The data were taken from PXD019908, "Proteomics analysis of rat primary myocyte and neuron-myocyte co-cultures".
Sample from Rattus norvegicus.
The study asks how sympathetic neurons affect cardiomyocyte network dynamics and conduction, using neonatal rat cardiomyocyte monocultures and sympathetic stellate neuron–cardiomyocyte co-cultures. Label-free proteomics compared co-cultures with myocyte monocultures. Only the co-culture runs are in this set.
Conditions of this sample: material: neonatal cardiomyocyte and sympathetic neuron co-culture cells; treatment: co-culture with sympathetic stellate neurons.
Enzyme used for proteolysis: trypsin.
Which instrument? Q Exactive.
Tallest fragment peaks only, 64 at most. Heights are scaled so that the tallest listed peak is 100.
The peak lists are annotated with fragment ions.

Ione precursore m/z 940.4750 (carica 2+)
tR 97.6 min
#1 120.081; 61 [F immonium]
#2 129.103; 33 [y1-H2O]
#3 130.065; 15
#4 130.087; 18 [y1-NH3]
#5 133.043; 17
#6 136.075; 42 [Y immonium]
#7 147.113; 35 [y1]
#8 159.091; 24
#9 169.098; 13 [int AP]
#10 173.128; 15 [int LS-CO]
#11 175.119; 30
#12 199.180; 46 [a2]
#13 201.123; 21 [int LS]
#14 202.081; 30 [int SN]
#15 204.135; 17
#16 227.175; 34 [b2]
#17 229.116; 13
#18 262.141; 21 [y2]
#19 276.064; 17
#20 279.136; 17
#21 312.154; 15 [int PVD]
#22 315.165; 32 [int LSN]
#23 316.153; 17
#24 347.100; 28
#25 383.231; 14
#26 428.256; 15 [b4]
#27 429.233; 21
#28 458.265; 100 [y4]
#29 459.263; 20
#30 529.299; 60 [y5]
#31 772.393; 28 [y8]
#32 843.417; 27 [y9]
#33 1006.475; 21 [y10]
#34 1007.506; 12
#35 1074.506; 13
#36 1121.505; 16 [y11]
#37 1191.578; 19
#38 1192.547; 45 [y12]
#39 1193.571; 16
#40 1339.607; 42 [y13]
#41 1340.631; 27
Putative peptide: LLSNLFAN(deam)YAGADAPVDK (0.99)
Modified residues: deamidation on N8
Formula: C85H130N20O28
Error: -0.5 ppm
Cleavages seen: 12 of 17
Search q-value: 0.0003
Protein match: Myosin-7 (Myh7, P02564)
Protein positions: 616-633